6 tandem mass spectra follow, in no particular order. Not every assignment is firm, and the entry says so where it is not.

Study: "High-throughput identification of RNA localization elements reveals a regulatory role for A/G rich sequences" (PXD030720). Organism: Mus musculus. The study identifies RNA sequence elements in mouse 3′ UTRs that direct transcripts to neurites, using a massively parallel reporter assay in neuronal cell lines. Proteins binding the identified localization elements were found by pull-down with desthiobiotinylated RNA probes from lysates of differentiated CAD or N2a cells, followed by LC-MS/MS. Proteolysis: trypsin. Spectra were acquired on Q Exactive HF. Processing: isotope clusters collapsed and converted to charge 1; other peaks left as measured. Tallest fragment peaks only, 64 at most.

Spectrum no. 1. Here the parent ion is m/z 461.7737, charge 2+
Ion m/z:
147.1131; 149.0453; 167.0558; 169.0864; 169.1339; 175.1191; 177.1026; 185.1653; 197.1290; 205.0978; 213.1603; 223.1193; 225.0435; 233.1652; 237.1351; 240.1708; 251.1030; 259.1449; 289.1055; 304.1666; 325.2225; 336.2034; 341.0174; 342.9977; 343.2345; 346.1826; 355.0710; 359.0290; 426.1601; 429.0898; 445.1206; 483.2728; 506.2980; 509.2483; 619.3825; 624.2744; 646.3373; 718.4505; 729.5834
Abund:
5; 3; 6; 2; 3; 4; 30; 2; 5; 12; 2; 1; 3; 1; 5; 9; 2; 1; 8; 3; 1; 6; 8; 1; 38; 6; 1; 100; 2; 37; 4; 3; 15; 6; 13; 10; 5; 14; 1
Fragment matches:
y1 147.11
y3 343.23
y4 506.30
y5 619.38
y6 718.45
b2 205.10
b3 304.17
y3-H2O 325.22
a2 177.10
Putative peptide: GFVLYPVK (prob. 99%)

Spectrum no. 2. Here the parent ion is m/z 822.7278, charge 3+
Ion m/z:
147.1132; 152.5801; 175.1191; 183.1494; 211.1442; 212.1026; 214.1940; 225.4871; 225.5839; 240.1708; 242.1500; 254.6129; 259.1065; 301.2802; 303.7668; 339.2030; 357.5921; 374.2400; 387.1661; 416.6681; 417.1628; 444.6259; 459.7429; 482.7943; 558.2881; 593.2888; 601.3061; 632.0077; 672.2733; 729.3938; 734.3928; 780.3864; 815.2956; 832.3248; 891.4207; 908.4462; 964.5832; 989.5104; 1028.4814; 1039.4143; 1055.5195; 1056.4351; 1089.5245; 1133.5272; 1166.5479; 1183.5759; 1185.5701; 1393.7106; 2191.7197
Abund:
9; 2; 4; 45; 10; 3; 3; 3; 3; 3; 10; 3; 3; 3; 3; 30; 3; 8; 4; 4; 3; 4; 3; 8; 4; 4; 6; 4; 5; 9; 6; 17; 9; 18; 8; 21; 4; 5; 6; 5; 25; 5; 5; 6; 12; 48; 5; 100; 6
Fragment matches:
y1 147.11
y3 374.24
y6 780.39
y7 908.45
y8 1055.52
y9 1183.58
y11 1393.71
b7 832.32
y7-NH3 891.42
y9-NH3 1166.55
b7-NH3 815.30
b9-NH3 1056.44
internal PI-CO 183.15
internal PI 211.14
internal QL 242.15
internal LQP 339.20
Putative peptide: MTQNDNQLQPIQFQYQDNIK (prob. 90%)

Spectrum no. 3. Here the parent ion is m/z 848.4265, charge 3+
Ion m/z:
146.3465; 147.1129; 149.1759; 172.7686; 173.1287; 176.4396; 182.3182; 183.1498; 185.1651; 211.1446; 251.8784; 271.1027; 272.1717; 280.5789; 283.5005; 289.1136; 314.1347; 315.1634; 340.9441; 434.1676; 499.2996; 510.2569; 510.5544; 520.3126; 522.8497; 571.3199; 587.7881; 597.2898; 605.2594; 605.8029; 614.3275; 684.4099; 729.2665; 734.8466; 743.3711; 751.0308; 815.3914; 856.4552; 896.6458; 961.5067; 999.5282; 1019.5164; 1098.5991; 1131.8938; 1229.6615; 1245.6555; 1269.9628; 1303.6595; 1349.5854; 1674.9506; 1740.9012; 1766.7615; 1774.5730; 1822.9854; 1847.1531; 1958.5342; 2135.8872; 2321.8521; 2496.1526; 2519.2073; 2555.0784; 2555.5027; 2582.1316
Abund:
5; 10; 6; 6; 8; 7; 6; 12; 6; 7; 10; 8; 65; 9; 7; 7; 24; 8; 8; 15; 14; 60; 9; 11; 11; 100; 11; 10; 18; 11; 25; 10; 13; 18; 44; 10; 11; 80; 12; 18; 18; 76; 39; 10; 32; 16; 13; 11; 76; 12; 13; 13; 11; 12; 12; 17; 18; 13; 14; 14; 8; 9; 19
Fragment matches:
y2 272.17
y4 499.30
y5 614.33
y6 743.37
y7 856.46
y8 1019.52
y8^2 510.26
y10 1229.66
a2 173.13
internal PDT 314.13
internal PTYQD 605.26
Putative peptide: SIPDTPVPTYQDPLYLEDQVPR (prob. 90%)

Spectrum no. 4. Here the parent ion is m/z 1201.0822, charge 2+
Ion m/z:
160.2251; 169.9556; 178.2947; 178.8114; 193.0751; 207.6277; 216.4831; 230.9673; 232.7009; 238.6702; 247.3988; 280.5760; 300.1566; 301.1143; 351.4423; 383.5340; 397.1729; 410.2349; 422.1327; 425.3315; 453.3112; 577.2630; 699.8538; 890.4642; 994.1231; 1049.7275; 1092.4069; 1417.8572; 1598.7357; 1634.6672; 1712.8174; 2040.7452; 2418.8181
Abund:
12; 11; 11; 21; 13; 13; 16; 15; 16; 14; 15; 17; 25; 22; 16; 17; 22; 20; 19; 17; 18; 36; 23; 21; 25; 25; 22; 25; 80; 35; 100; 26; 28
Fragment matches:
y14 1598.74
b5 577.26
b8 890.46
Putative peptide: YNDALIISEDAQMTDALNYLK (prob. 60%)

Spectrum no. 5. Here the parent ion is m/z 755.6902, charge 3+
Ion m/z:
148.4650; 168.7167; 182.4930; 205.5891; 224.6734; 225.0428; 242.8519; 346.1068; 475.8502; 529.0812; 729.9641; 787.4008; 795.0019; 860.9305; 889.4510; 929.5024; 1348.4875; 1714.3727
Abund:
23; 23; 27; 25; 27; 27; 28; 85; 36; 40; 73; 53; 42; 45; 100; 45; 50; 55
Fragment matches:
y16^2 860.93
y17^2 889.45
b3 346.11
y8-NH3 929.50
Putative peptide: [Acetyl]-MDGAAGPGEGPAHETLQTLSQR (prob. 60%)

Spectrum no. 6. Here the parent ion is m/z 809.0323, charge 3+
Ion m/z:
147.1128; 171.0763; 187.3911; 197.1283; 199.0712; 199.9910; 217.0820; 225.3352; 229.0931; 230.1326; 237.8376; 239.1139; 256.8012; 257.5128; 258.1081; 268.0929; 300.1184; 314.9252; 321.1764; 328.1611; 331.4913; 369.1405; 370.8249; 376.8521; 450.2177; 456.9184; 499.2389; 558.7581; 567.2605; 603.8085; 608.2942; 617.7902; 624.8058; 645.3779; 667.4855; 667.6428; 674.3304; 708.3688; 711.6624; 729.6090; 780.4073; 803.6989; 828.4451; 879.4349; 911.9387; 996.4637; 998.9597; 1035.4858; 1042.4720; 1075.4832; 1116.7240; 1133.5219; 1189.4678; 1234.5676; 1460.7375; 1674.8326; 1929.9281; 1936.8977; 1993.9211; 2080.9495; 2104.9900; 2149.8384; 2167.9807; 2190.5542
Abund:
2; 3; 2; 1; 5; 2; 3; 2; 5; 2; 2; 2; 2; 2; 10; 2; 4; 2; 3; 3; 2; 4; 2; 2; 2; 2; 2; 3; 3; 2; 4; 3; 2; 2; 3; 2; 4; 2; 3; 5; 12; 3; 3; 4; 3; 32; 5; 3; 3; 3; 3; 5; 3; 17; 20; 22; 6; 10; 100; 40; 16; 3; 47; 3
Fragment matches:
y1 147.11
y3 321.18
y4 450.22
y9 996.46
y10 1133.52
y10^2 567.26
y11 1234.57
y11^2 617.79
y12^2 674.33
y13 1460.74
y14^2 780.41
y15 1674.83
y17 1936.90
y18 1993.92
y19 2080.95
y20 2167.98
b3 258.11
y18-CH4SO 1929.93
y20-H2O^2 1075.48
internal ES-H2O 199.07
internal ES 217.08
internal TH 239.11
Putative peptide: GAESSGDM[Oxidation]DVLLTHPNFTSESSK (prob. 99%)